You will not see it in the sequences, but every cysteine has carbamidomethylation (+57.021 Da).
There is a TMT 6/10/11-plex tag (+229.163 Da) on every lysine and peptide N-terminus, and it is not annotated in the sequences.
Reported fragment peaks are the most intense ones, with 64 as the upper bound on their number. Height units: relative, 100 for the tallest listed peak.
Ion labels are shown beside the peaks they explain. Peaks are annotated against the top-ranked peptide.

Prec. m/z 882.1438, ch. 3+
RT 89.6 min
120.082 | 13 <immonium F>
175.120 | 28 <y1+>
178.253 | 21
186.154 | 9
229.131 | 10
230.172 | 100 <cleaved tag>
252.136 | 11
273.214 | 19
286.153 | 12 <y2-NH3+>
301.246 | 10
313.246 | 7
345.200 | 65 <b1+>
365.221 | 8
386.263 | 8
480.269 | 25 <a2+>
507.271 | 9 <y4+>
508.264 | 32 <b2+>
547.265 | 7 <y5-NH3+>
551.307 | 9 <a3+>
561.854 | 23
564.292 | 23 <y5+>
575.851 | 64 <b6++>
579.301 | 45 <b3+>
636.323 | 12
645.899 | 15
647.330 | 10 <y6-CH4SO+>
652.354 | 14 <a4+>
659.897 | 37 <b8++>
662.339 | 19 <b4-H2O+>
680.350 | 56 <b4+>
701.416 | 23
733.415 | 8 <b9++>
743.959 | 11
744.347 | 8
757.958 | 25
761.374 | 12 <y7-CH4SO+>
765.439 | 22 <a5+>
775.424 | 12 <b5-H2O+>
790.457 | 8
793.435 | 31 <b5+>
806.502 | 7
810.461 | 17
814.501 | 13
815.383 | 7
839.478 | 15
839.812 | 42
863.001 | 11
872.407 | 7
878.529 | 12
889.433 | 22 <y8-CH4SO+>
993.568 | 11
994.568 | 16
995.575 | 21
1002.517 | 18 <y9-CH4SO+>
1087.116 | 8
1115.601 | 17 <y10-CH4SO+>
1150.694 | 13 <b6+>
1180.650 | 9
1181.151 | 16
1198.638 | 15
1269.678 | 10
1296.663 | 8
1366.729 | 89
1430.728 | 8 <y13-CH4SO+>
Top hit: DYATIKPAM(+15.99)LIQNM(+15.99)GGFQR
ID confidence: 99%
Calculated mass: 2643.3919 Da
Precursor error: +6.7 ppm
Matched intensity: 57%
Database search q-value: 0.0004
Protein: Molybdopterin oxidoreductase (Dhaf_3471, B8FQ28)
Protein positions: 384-402
Protein's organism: Desulfitobacterium hafniense
Measured neutral mass: 2643.410 Da

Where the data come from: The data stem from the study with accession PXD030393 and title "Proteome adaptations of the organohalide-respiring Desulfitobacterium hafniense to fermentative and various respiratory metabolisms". The sample analysed here came from Desulfitobacterium hafniense DCB-2. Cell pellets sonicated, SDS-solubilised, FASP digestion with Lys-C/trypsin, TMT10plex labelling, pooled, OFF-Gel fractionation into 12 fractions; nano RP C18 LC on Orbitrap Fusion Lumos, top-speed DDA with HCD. The sample: strain: DCB-2; material: cells; extract: OFF-Gel peptide fraction; fraction: 12. Digestion: trypsin. MS2 spectra: HCD, acquired on Orbitrap Fusion Lumos.